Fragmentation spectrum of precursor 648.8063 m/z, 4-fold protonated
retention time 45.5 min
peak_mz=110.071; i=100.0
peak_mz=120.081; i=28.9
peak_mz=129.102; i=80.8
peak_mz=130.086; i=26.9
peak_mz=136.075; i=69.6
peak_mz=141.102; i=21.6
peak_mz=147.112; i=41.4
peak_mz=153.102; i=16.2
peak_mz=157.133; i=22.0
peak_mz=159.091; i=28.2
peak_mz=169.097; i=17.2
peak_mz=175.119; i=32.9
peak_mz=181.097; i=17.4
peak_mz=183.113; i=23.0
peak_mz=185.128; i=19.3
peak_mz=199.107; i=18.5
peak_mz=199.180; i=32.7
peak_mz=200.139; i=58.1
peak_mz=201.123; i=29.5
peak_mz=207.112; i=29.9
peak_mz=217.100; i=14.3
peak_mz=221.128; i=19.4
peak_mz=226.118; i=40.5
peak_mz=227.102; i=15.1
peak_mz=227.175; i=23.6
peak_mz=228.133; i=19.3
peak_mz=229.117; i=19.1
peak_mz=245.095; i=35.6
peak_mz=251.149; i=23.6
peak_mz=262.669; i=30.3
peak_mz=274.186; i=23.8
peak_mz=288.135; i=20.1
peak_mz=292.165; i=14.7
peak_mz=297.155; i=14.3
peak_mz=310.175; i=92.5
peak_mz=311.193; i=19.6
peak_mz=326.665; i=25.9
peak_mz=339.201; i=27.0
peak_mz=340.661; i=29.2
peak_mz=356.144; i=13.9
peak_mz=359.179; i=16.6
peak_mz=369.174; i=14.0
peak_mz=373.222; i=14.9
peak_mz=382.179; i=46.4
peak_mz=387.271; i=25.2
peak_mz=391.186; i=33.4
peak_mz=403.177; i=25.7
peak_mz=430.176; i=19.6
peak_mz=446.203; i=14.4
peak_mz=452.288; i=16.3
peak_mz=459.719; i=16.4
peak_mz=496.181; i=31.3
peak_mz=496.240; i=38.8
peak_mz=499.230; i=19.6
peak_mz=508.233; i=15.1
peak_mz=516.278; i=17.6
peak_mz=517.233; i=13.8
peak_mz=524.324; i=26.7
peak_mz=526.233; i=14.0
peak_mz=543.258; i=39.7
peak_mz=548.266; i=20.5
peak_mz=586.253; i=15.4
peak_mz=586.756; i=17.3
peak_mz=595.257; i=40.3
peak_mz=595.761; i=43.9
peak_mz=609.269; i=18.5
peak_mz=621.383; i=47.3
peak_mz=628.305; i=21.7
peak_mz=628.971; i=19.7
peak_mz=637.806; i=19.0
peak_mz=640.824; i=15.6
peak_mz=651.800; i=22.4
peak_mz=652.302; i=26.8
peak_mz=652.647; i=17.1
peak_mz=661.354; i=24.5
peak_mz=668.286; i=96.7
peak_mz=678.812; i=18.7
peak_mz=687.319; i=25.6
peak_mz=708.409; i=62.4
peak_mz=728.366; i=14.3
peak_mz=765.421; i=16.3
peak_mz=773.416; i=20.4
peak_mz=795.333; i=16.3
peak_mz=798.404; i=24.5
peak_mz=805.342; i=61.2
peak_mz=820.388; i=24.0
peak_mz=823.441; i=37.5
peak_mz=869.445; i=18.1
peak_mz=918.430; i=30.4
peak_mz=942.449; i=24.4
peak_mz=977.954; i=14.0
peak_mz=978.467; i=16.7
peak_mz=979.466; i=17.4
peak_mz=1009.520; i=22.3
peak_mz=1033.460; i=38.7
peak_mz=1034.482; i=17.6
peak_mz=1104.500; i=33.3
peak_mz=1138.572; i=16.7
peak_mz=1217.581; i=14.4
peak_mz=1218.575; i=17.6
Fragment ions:
immonium H: 110.071
immonium F: 120.081
y1-H2O: 129.102
y1-NH3: 130.086
immonium Y: 136.075
y1: 147.112
y2-H2O: 292.165
y2: 310.175
y7^2+: 403.177
y8^2+: 459.719
y4: 496.240
y9-H2O^2+: 508.233
y9^2+: 517.233
y6: 668.286
y7: 805.342
y8: 918.430
y9: 1033.460
y10: 1104.500
y11: 1217.581
y11 iso1: 1218.575
Matches:
  [Acetyl]-M[Oxidation]ANIHTFSAC[Carbamidomethyl]LALADLHGDGEYK (very likely)
Monoisotopic mass: 2591.1785 Da
Bond coverage: 9 of 22
Source protein: BBSome complex member BBS1 (BBS1, Q8NFJ9)
Species: Homo sapiens
Residues whose order the peaks leave open: M1-A12, G18-D19, G20-E21

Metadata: The origin of the sample is Homo sapiens. Method used for fragmentation: HCD.